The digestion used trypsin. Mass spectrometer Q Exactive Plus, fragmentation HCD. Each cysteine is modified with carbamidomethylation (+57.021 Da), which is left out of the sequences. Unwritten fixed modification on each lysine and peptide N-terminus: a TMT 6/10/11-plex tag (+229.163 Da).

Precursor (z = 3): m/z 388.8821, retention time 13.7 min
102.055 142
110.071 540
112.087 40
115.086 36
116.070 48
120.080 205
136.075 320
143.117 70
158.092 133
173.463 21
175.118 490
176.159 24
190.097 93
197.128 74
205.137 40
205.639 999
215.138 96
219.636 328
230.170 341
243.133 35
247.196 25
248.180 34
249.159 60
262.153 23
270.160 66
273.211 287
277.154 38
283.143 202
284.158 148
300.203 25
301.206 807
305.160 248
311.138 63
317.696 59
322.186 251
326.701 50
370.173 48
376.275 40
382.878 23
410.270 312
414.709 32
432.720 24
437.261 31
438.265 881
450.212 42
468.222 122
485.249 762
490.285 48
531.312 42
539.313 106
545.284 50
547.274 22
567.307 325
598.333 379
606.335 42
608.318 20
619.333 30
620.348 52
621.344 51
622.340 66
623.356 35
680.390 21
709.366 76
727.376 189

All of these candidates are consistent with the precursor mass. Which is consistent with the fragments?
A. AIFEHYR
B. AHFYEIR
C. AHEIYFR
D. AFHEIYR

Answer: C
b and y ions matched: 3 for A, 6 for B, 12 for C and 3 for D.

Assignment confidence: near certain
Fragment annotation:
175.118  y1
322.186  y2
485.249  y3
598.333  y4
727.376  y5
432.720  y6++
301.206  b1
438.265  b2
219.636  b2++
567.307  b3
284.158  b3++
680.390  b4
158.092  y1-NH3
305.160  y2-NH3
468.222  y3-NH3
709.366  y5-H2O
273.211  a1
410.270  a2
539.313  a3
382.878  parent-H2O+++
215.138  internal-EI-CO
243.133  internal-EI
249.159  internal-IY-CO
277.154  internal-IY
283.143  internal-YF-CO
311.138  internal-YF
102.055  Imm-E
110.071  Imm-H
112.087  Imm-R-NH3
120.080  Imm-F
136.075  Imm-Y
230.170  whole tag